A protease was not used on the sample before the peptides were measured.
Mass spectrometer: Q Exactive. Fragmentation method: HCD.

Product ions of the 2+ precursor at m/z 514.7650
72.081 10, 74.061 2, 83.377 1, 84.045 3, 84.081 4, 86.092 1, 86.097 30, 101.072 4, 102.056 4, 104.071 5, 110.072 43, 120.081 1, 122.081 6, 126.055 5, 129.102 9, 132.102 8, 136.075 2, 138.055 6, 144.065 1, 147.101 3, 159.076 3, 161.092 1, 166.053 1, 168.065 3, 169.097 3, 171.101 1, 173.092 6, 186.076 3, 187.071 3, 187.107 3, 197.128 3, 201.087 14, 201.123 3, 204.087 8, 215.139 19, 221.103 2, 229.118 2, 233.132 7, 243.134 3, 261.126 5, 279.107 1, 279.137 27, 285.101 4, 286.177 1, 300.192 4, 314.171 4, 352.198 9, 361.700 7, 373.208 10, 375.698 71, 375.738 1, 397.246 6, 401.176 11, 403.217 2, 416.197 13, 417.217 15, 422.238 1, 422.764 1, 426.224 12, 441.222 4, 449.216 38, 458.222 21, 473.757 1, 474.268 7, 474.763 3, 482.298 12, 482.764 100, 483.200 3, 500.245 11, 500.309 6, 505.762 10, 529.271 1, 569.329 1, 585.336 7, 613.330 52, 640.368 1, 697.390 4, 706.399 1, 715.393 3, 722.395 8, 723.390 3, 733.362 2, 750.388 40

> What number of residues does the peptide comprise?
Number of residues: 8.

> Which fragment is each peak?
132.102,y1 +L
279.137,y2 +M(ox)
416.197,y3 +H
401.176,b3 +RED
500.245,b4 +V
613.330,b5 +I
750.388,b6 +H
375.698,b6++
449.216,b7++ +M(ox)
215.139,y2-CH4SO
261.126,y2-H2O
352.198,y3-CH4SO
733.362,b6-NH3
585.336,a5
722.395,a6
482.764,precursor-CH4SO++
505.762,precursor-H2O++
285.101,internal HM(ox)
72.081,imm(V)
84.045,imm(E-H2O)
86.097,imm(L/I)
102.056,imm(E)
110.072,imm(H)

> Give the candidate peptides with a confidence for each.
1. REDVIHM(ox)L, 99%

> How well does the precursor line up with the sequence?
Error +3.3 ppm vs. calculated m/z 514.7633.

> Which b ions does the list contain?
b3, b4, b5, b6 and b7.